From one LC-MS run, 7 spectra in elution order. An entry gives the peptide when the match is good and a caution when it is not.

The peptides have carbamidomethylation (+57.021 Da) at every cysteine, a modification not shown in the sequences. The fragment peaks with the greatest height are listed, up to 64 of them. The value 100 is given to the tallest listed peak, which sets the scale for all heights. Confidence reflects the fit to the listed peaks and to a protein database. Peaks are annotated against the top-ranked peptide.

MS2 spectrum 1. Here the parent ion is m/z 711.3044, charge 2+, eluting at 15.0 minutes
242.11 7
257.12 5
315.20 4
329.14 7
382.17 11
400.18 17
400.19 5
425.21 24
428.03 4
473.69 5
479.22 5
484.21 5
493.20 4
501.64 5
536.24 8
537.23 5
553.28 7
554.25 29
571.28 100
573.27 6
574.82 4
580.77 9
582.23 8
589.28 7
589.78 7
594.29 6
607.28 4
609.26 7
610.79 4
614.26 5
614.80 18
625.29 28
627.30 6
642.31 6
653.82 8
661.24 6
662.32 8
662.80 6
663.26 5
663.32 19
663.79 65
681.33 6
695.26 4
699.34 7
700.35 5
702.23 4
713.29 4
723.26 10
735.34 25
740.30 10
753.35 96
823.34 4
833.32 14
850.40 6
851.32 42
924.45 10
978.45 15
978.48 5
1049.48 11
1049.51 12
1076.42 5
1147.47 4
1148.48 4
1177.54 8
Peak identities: b3-H2O 242.11, y2-H2O 257.12, y3-NH3 329.14, b5-H3PO4 400.18, internal-QPQA 425.21, y5-NH3 554.25, y5 571.28, b7-H3PO4 625.29, precursor-H3PO4^2 662.32, y6 699.34, b7 723.26, b8-H3PO4 753.35, b8-H2O 833.32, b9-H3PO4 850.40, b8 851.32, y8 924.45, b10-H3PO4 978.45, b11-H3PO4 1049.51, b10 1076.42, b11 1147.47, b12-H3PO4 1177.54
What it could be:
- SATAS(ph)PQQPQAQQ: 0.75
- S(ph)ATASPQQPQAQQ: 0.20
The site of the modification is ambiguous.

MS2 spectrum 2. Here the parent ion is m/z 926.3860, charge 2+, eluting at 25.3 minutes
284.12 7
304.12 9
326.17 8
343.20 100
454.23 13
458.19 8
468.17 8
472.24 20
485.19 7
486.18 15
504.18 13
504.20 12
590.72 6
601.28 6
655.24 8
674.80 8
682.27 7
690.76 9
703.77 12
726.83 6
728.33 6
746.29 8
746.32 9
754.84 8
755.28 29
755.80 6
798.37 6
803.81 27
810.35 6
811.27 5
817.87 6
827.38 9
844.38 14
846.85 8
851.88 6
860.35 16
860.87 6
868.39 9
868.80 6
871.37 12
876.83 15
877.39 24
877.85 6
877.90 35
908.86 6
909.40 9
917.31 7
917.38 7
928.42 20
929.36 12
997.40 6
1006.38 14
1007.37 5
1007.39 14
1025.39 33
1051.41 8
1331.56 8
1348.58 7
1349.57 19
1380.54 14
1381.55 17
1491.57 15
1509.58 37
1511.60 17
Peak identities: b3-H2O 284.12, y3-NH3 326.17, y3 343.20, y4-H2O 454.23, y4 472.24, b5-H2O 486.18, b5 504.20, y5 601.28, y11^2 674.80, b12-NH3^2 682.27, b12^2 690.76, y13-H3PO4^2 726.83, b13-H2O^2 746.29, b14-H3PO4^2 754.84, b13^2 755.28, b14^2 803.81, y7-NH3 810.35, y7 827.38, b8 844.38, b15^2 860.35, precursor-H3PO4^2 877.39, precursor-H3PO4^2 isotope 877.90, precursor-H2O^2 917.38, a9 997.40, b9-H2O 1007.39, b9 1025.39, y11-NH3 1331.56, y11 1348.58, b12 1380.54, b12 isotope 1381.55, b13-H2O 1491.57, b13 1509.58
What it could be:
- EATSDPSRT(ph)PEEEPLN: 0.80
- EATSDPS(ph)RTPEEEPLN: 0.20
The site of the modification is ambiguous.

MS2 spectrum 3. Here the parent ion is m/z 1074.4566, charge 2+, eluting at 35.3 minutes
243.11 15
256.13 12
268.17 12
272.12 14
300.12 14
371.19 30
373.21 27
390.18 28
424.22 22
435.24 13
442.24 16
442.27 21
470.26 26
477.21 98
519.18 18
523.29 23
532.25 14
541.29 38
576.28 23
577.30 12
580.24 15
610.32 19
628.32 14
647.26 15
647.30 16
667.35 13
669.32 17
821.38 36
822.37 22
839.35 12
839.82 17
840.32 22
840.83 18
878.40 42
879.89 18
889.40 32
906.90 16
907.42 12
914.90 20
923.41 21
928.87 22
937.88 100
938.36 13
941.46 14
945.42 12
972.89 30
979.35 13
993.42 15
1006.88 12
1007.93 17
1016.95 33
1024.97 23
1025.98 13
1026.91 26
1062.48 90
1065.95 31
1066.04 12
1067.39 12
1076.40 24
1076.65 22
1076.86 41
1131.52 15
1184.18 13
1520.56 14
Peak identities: y2 243.11, b3-H2O 256.13, internal-SSP 272.12, b4 371.19, y3 390.18, a5 442.27, b5 470.26, y4 477.21, b6-H2O 523.29, b6 541.29, y5 576.28, b7-H2O 610.32, b7 628.32, b8-H2O 667.35, y8 821.38, y17^2 839.82, y17^2 isotope 840.32, y9 878.40, y19-H2O^2 928.87, y19^2 937.88, y11 1062.48, precursor-NH3^2 1065.95, y12-H3PO4 1131.52, y15 1520.56
What it could be:
- VSSPVASGM(ox)SS(ph)PSGGSTVSFSH: 0.85
- VSSPVASGM(ox)S(ph)SPSGGSTVSFSH: 0.10
The site of the modification is ambiguous.
PTMs: oxidation on M9 and phosphorylation on S11 | Error: +5.0 ppm

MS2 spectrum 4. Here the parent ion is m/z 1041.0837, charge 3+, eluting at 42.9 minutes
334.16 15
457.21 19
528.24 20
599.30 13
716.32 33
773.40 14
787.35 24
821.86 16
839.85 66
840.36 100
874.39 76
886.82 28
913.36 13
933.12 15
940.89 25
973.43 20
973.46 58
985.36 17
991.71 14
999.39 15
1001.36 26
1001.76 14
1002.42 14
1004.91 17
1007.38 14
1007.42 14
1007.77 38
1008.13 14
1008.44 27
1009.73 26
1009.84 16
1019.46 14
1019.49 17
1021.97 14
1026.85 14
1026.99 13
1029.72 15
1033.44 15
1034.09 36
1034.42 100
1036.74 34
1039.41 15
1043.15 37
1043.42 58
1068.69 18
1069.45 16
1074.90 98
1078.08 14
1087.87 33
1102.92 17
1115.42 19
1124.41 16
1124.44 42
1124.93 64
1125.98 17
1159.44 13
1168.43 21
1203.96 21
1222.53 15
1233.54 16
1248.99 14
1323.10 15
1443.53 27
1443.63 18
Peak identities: y4 457.21, y5 528.24, y7 716.32, y8 787.35, y16^2 839.85, y16^2 isotope 840.36, y9 874.39, y10 973.46, b9 985.36, b18^2 1001.36, y19^2 1004.91, precursor-H3PO4^3 1008.44, b19^2 1074.90, b20-H2O^2 1115.42, b20^2 1124.44, b21-NH3^2 1159.44, b13 1443.53
What it could be:
- KSMS(ph)EDGGLQESNPCADDFVSASTADVSH: 0.45
- KS(ph)MSEDGGLQESNPCADDFVSASTADVSH: 0.45
The site of the modification is ambiguous.

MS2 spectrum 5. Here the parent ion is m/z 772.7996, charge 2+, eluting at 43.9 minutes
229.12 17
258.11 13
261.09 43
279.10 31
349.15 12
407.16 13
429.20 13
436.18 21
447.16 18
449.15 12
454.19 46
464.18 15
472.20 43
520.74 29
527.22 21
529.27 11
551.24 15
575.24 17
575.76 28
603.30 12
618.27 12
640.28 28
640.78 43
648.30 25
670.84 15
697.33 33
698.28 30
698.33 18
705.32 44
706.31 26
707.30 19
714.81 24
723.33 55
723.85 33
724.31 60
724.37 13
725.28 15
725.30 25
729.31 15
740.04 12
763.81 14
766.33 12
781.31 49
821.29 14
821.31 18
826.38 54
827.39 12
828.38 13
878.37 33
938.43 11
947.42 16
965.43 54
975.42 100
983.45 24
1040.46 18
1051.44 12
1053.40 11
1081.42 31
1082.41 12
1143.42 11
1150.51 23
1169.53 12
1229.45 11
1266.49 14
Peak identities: b2 229.12, y2-H2O 261.09, y2 279.10, internal-YGQ 349.15, y3 407.16, y4-NH3 447.16, y4 464.18, b5-H3PO4 472.20, internal-PYGQE 575.24, b8-H3PO4 723.33, y7 781.31, b8 821.31, y8 878.37, y9 975.42, b10-H3PO4 983.45, b11-H3PO4 1040.46, b10 1081.42, y11 1229.45, b12 1266.49
What it could be:
- DLSSS(ph)PPGPYGQEM: 0.85
- DLSS(ph)SPPGPYGQEM: 0.10
The site of the modification is ambiguous.
PTMs: phosphorylation on S5 | Error: -3.6 ppm

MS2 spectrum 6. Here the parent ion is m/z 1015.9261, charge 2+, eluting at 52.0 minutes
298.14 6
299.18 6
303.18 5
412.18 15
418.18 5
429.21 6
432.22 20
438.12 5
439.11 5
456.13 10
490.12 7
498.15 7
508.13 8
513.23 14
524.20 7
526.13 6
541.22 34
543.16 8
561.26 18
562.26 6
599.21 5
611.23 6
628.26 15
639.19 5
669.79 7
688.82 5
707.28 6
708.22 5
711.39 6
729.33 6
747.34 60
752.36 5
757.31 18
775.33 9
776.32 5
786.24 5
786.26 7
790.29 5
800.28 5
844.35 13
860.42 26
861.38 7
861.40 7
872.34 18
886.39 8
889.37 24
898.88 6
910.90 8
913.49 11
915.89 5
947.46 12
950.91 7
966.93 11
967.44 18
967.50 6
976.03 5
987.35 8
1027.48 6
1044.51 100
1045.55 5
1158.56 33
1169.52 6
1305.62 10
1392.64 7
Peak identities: b3-H3PO4 298.14, y2 303.18, b4-H3PO4 412.18, y3 432.22, b5-H3PO4 541.22, y4 561.26, b6-H3PO4 628.26, b5 639.19, b6-H2O 708.22, y5-H2O 729.33, y5 747.34, b7-H3PO4 775.33, y6 860.42, b8-H3PO4 889.37, y7 947.46, precursor-H3PO4^2 966.93, b8 987.35, y8-NH3 1027.48, y8 1044.51, y9 1158.56, y10 1305.62, y11 1392.64
What it could be:
- IS(ph)DNESFNPSLWEEQR: 0.98
PTMs: phosphorylation on S2 | Error: -2.1 ppm

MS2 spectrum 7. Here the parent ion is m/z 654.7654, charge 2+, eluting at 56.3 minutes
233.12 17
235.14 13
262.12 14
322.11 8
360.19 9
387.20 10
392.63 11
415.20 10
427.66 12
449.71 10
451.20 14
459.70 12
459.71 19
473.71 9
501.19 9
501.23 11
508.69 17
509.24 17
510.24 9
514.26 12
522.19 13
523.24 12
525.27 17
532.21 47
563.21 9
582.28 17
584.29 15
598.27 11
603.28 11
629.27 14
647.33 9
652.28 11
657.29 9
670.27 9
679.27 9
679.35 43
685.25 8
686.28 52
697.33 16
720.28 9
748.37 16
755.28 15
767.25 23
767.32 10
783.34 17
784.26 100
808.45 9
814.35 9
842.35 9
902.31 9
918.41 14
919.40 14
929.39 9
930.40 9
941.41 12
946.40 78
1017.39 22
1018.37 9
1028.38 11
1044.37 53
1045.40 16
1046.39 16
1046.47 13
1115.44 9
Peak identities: b2 262.12, internal-PYV 360.19, internal-PGPYV 514.26, y4 525.27, b5-H3PO4 532.21, y5 582.28, b6-H3PO4 629.27, y6 679.35, b7-H3PO4 686.28, y7-H3PO4 748.37, b7-NH3 767.25, b8-H3PO4 783.34, b7 784.26, b9-H3PO4 946.40, b9 1044.37
What it could be:
- NFSNS(ph)PGPYVF: 0.80
- NFS(ph)NSPGPYVF: 0.20
The site of the modification is ambiguous.

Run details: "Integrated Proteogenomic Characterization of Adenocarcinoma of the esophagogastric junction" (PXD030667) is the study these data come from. The sample was sourced from Homo sapiens. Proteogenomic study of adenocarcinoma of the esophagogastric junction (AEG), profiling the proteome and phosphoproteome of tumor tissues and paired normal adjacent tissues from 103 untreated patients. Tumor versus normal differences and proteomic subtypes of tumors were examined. Digestion: trypsin. Spectra from autoflex.